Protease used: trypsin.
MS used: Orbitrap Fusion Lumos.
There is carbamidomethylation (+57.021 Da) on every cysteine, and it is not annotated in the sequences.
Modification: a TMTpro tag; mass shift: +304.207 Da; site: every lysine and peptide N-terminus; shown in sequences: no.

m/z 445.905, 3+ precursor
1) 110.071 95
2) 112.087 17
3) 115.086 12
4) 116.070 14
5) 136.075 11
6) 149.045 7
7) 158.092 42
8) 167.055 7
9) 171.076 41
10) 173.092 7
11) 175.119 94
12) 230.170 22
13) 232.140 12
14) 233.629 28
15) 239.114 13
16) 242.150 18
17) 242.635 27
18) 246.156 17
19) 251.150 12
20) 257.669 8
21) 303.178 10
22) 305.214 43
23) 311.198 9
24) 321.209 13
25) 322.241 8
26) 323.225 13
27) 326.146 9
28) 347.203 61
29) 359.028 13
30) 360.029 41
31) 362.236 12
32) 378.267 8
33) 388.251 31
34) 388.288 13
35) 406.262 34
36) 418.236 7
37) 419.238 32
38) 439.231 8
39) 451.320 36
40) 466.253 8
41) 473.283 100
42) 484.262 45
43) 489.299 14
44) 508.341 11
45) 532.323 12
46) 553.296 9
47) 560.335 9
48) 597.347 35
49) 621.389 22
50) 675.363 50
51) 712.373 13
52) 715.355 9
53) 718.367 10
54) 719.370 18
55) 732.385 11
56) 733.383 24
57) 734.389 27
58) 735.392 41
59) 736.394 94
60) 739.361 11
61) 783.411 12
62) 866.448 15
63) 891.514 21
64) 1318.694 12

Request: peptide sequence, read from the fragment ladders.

With m/z 445.905 and charge 3+, the precursor has a neutral mass of 1334.693 Da.

Stepping through the y ions from the C-terminus, beginning from water plus a proton (19.018):
y1 175.119: +156.101 = R
y2 246.156: +71.037 = A
y3 347.203: +101.047 = T
y4 484.262: +137.059 = H
y5 597.347: +113.085 = L/I
y6 712.373: +115.026 = D
y7 783.411: +71.038 = A
Delta mass, final y ion to intact peptide (MH+): 552.29 = possibly M(+15.99) + T, after taking off the terminal +304.21 (order not shown)

Reading from the N-terminal end, the b series starts at a proton (1.007):
b1 406.262: +405.255 = T with the terminal +304.21
b2 553.296: +147.034 = M(+15.99)
b ion 739.361: +186.065 = possibly W, or A + D, or E + G (order not shown)

TM(ox)ADLHTAR matches; calculated mass 1334.694 Da. The ladders do not distinguish L from I.

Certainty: 0.99
Assigned peaks: y1 (175.119), y2 (246.156), y3 (347.203), y4 (484.262), y4^2 (242.635), y5 (597.347), y6 (712.373), y7 (783.411), b1 (406.262), b2 (553.296), b4 (739.361), y1-NH3 (158.092), y4-H2O (466.253), y4-H2O^2 (233.629), y8-CH4SO (866.448), b2-CH4SO (489.299), b3-CH4SO (560.335), b4-CH4SO (675.363), a1 (378.267), H immonium (110.071), R-NH3 immonium (112.087), tag ion (305.214)